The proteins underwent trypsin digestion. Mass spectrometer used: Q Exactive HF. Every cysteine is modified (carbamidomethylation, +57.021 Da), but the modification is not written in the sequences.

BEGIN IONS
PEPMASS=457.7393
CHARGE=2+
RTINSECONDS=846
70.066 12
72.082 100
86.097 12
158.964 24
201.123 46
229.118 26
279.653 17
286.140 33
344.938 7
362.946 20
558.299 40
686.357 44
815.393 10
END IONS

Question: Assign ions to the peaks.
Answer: 558.299 is y5 | 279.653 is y5^2 | 686.357 is y7 +GA | 815.393 is y8 +E | 229.118 is b2 +VE | 286.140 is b3 +G | 201.123 is a2 | 70.066 is Imm-P | 72.082 is Imm-V

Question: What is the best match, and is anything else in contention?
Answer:
1) VEGAPTQGR	0.99